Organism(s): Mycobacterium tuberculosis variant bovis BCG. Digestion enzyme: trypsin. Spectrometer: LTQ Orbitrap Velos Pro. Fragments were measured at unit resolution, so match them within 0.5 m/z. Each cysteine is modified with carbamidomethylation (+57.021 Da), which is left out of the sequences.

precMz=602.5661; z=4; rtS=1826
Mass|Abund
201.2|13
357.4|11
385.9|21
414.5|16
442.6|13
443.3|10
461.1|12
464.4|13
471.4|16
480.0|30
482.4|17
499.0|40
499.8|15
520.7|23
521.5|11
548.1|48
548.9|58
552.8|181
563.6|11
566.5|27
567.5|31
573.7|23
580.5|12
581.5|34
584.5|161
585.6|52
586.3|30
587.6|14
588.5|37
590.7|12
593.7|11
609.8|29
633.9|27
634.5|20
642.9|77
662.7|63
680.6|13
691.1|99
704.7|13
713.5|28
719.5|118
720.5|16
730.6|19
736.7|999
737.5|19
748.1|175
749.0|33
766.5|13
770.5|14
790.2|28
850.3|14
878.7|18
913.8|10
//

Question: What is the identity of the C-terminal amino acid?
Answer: Lysine (K).

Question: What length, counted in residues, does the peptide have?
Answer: Residues: 27.

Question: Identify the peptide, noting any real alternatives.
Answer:
  SIPAIVAGGFGGGGVAPSGGGDDKHVK	very high

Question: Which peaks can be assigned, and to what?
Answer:
  548.9 y11++
  584.5 y12++ +A
  633.9 y13++ +V
  662.7 y14++ +G
  691.1 y15++ +G
  719.5 y16++ +G
  480.0 y16+++
  748.1 y17++ +G
  499.0 y17+++
  548.1 y18+++ +F
  609.8 y21+++ +AGG
  642.9 y22+++ +V
  736.7 y25+++ +PAI
  581.5 b6+

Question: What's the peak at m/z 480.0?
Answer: The signal at m/z 480.0 is annotated y16+++: the last 16 residues (GGGVAPSGGGDDKHVK), charge 3+.

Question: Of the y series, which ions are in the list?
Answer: y11, y12, y13, y14, y15, y16, y17, y18, y21, y22 and y25.

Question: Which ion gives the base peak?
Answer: Identity of m/z 736.7: y25+++ - the last 25 residues (PAIVAGGFGGGGVAPSGGGDDKHVK), charge 3+.

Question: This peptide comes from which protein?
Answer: NAD(P) transhydrogenase subunit beta (pntB, P96834), residues 276 to 302.